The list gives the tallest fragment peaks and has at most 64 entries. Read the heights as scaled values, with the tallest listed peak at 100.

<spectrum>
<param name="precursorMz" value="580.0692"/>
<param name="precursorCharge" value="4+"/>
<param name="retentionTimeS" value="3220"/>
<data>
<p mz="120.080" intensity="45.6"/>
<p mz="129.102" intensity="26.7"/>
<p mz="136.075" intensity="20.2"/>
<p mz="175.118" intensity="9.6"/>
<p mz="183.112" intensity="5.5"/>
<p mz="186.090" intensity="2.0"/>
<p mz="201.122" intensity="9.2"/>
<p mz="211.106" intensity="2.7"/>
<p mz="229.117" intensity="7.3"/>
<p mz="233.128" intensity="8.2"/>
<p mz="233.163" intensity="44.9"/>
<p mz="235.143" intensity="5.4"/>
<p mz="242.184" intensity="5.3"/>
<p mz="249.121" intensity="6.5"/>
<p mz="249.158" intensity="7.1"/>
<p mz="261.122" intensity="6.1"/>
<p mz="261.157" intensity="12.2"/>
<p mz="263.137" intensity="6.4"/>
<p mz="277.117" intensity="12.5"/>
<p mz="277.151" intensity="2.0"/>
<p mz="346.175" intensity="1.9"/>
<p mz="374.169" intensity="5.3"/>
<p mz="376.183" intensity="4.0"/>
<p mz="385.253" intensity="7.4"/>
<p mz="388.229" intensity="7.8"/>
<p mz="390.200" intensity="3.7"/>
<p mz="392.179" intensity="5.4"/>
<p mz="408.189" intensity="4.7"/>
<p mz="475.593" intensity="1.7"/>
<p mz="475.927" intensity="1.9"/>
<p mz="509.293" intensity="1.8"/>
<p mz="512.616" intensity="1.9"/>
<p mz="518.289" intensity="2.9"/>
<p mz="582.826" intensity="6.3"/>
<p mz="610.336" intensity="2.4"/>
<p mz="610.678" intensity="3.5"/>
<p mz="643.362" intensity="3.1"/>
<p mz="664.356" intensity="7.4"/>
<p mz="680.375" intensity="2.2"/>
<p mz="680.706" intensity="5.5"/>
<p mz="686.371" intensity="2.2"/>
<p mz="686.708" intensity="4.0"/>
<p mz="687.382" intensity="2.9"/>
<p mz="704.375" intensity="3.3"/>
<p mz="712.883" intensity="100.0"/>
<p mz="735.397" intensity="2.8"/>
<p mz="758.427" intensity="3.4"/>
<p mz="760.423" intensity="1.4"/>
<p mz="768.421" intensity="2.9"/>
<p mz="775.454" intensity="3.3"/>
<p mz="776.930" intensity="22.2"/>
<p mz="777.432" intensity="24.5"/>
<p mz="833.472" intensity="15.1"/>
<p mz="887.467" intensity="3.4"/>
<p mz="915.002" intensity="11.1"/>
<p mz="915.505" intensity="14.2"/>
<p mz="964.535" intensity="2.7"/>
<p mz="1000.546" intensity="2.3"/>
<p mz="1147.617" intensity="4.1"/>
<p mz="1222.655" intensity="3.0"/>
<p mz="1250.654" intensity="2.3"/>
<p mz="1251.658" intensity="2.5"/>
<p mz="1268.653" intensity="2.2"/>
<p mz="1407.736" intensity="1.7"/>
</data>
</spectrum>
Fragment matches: 120.08 is imm(F), 136.08 is imm(Y), 175.12 is y1, 201.12 is internal EV-CO, 211.11 is internal EV-H2O, 229.12 is internal EV, 233.13 is internal PY-CO, 233.16 is a2, 235.14 is internal VY-CO, 242.18 is internal LK, 249.12 is internal FE-CO, 249.16 is internal YL-CO, 261.12 is internal PY, 261.16 is b2, 263.14 is internal VY, 277.12 is internal FE, 277.15 is internal YL, 374.17 is internal EVY-H2O, 376.18 is internal FEV, 385.25 is y3, 388.23 is y6^2, 390.20 is b3, 392.18 is internal EVY, 408.19 is internal PYF, 475.59 is y11^3, 475.93 is y11^3 isotope, 509.29 is y8^2, 518.29 is y12^3, 582.83 is y9^2, 610.34 is y14^3, 643.36 is y15^3, 664.36 is y10^2, 686.37 is y16^3, 686.71 is y16^3 isotope, 687.38 is y5-NH3, 704.38 is y11-NH3^2, 712.88 is y11^2, 735.40 is y17^3, 758.43 is y6-NH3, 768.42 is y12-NH3^2, 775.45 is y6, 776.93 is y12^2, 777.43 is y12^2 isotope, 833.47 is y13^2, 887.47 is y7-NH3, 915.00 is y14^2, 915.51 is y14^2 isotope, 964.54 is y15^2, 1000.55 is y8-NH3, 1147.62 is y9-NH3, 1407.74 is y11-NH3
Candidate: LFEVYLKPYFLEAYRPIR - very strong, 99%
Molecular formula: C115H169N25O26
Error: -8.3 ppm
Share of listed intensity explained: 89%
Protein match: Transitional endoplasmic reticulum ATPase (VCP, P55072)
Protein positions: 130-147
Organism: Homo sapiens
Observed mass: 2316.248 Da

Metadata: The sample under study is from Homo sapiens. Precursor fragmentation: HCD.